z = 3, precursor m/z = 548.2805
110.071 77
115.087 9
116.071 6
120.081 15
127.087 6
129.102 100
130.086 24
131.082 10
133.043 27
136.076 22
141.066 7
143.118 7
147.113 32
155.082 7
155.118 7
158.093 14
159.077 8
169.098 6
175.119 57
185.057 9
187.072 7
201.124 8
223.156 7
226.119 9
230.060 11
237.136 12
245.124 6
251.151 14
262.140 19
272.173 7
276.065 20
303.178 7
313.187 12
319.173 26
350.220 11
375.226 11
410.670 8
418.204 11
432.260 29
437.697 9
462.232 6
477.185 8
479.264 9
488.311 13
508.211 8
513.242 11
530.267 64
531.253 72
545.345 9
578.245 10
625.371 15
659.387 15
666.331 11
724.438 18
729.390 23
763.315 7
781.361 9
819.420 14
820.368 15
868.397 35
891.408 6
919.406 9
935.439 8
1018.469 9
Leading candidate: ADH[Oxidation]HATNGVVHLIDK
Probability: 35%
Also possible: ADHH[Oxidation]ATNGVVHLIDK (35%); none of these (30%)
The peaks do not settle the modification site.
Measured neutral mass: 1641.820 Da
Ions assigned (first sequence): immonium H 110.071 | y1-H2O 129.102 | y1-NH3 130.086 | y1 147.113 | a2 159.077 | b2 187.072 | y2 262.140 | y5++ 313.187 | internal-VHL 350.220 | y3 375.226 | b8++ 410.670 | y8-NH3++ 432.260 | b4 477.185 | internal-HLID 479.264 | y4 488.311 | y5 625.371 | y6 724.438 | b7 763.315 | a9 891.408 | b9 919.406 | b10 1018.469

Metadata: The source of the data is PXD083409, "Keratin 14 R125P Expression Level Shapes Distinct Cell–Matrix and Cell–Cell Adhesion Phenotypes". The sample is from Homo sapiens. Recorded for this sample: material: integrin adhesion complexes from keratinocytes; time: 72 h culture; extract: DTBP-crosslinked integrin adhesion complex isolation, in-gel trypsin digestion. The digest was prepared with trypsin. Data acquired on Q Exactive HF.